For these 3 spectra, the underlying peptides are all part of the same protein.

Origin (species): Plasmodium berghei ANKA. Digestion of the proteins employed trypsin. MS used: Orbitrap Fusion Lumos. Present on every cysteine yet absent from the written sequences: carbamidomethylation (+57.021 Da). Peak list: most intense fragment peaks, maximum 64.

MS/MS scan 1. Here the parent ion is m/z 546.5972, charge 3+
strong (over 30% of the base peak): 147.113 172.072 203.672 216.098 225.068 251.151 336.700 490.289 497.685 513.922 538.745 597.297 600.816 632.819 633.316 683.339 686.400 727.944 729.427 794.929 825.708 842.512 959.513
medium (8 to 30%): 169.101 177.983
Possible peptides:
1) GNTTASM(ox)CIHFAAIK (confident, 99%)
Annotation:
* 686.400 = y6
* 597.297 = y10(2+)
* 147.113 = y1
* 172.072 = b2
* 959.513 = y8
* 683.339 = y12(2+)
* 632.819 = y11(2+)
* 600.816 = y11-CH4SO(2+)

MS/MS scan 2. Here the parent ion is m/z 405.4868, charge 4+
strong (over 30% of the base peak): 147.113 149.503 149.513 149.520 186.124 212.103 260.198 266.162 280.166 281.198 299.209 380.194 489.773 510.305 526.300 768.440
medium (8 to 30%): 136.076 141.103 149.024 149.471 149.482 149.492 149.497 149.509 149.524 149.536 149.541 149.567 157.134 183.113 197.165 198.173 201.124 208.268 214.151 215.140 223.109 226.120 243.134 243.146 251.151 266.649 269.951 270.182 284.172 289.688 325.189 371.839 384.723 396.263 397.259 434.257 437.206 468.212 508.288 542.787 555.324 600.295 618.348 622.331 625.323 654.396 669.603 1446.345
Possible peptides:
1) GKIPNLEVNKEIHK (confident, 99%)
Annotation:
* 186.124 = b2
* 147.113 = y1
* 299.209 = b3
* 281.198 = b3-H2O
* 489.773 = y8-H2O(2+)
* 768.440 = y6
* 510.305 = b5
* 266.162 = y2-H2O
* 380.194 = int(EIH)
* 526.300 = y4
* 284.172 = y2
* 384.723 = y6(2+)
* 396.263 = b4
* 654.396 = y5
* 434.257 = y7(2+)
* 508.288 = y4-H2O
* 555.324 = y9(2+)
* 325.189 = int(IPN)
* 397.259 = y3
* 141.103 = b3-H2O(2+)

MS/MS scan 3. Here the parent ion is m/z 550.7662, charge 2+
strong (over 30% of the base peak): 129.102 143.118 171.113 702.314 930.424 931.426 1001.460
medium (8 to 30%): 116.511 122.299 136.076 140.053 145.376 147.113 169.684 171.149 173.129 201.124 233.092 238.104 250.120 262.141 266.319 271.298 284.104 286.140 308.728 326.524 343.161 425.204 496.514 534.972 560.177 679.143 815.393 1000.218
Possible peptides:
1) VADINYYDK (confident, 99%)
Annotation:
* 931.426 = y7 13C
* 143.118 = a2
* 930.424 = y7
* 1001.460 = y8
* 171.113 = b2
* 702.314 = y5
* 129.102 = y1-H2O
* 815.393 = y6
* 425.204 = y3
* 343.161 = int(DIN)
* 136.076 = immonium Y
* 262.141 = y2
* 147.113 = y1
* 286.140 = b3

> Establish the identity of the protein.
PHAX domain-containing protein, putative (PBANKA_0506100, A0A509AG33).